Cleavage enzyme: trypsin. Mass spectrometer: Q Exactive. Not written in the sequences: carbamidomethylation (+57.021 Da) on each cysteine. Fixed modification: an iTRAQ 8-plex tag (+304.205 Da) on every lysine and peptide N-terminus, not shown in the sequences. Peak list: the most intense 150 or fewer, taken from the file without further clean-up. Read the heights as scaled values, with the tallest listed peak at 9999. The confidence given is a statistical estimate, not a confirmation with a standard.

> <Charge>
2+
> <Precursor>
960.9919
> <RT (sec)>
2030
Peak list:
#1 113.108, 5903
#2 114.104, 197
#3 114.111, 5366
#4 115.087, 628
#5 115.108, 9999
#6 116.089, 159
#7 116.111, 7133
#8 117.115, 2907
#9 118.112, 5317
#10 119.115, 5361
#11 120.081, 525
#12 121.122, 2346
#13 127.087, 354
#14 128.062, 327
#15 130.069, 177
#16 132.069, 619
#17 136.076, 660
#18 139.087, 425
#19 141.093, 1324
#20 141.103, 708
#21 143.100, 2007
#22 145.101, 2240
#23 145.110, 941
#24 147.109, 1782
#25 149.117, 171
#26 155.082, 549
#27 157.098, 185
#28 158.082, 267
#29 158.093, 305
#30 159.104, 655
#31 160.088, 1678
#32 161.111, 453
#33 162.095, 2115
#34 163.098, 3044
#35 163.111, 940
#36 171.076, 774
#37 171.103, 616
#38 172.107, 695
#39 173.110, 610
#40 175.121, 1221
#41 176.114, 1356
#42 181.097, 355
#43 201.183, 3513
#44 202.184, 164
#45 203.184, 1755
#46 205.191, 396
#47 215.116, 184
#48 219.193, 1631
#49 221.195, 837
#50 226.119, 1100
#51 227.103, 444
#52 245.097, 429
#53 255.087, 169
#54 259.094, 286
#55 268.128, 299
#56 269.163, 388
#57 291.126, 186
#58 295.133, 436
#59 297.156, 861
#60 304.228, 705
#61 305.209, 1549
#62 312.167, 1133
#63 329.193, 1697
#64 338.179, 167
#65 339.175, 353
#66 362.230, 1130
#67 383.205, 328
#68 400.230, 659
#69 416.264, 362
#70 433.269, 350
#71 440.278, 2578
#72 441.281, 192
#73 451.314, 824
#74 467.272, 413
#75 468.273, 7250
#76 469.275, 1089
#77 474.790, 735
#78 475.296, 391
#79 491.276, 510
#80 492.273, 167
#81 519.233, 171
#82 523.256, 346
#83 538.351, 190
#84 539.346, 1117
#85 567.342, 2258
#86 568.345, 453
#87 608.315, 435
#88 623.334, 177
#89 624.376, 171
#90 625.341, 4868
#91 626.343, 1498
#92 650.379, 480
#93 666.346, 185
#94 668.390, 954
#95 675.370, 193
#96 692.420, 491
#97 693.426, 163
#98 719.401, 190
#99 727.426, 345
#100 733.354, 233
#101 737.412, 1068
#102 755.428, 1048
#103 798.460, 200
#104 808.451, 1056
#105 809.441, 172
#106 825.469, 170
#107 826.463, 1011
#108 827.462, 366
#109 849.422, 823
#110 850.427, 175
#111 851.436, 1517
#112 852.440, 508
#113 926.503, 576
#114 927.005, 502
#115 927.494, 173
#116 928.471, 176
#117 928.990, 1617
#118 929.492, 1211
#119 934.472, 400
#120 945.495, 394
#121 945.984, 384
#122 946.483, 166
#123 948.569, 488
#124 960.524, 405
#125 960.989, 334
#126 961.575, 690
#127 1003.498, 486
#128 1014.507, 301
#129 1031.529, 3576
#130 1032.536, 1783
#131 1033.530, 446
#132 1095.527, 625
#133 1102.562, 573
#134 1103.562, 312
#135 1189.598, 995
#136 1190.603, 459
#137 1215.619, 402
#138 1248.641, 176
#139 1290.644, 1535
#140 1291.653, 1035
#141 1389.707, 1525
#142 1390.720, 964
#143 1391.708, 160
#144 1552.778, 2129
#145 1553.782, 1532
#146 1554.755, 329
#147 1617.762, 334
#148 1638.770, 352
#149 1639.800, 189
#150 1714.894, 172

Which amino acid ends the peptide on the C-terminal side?
The residue is arginine (R).

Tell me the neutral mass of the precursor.
Mass (neutral) 1919.969 Da, computed as (m/z − 1.00728) × 2.

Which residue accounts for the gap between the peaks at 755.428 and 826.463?
For a gap of 71.035, the match is alanine (A), with residue mass 71.037.

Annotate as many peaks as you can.
m/z 113.108: reporter ion
m/z 114.104: reporter ion
m/z 114.111: reporter ion
m/z 115.108: reporter ion
m/z 116.111: reporter ion
m/z 117.115: reporter ion
m/z 118.112: reporter ion
m/z 119.115: reporter ion
m/z 121.122: reporter ion
m/z 136.076: Y immonium
m/z 158.093: y1-NH3
m/z 175.121: y1
m/z 215.116: y2-NH3
m/z 226.119: internal-APG
m/z 297.156: internal-PQA
m/z 312.167: y3-NH3
m/z 329.193: y3
m/z 383.205: y4-NH3
m/z 400.230: y4
m/z 440.278: a1
m/z 441.281: a1 13C
m/z 468.273: b1
m/z 469.275: b1 13C
m/z 539.346: a2
m/z 567.342: b2
m/z 568.345: b2 13C
m/z 608.315: y6-NH3
m/z 625.341: y6
m/z 626.343: y6 13C
m/z 650.379: b3-H2O
m/z 668.390: b3
m/z 727.426: a4
m/z 737.412: b4-H2O
m/z 755.428: b4
m/z 808.451: b5-H2O
m/z 826.463: b5
m/z 827.462: b5 13C
m/z 851.436: y8
m/z 852.440: y8 13C
m/z 928.990: prec-CH4SO 2+
m/z 929.492: prec-CH4SO 2+ 13C
m/z 934.472: y9-CH4SO
m/z 960.989: prec 2+
m/z 1031.529: y10-CH4SO
m/z 1032.536: y10-CH4SO 13C
m/z 1095.527: y10
m/z 1102.562: y11-CH4SO
m/z 1103.562: y11-CH4SO 13C
m/z 1189.598: y12-CH4SO
m/z 1190.603: y12-CH4SO 13C
m/z 1290.644: y13-CH4SO
m/z 1291.653: y13-CH4SO 13C
m/z 1389.707: y14-CH4SO
m/z 1390.720: y14-CH4SO 13C

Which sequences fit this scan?
- YVTSAPM(+15.99)PEPQAPGR | 0.99

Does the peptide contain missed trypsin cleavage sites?
None.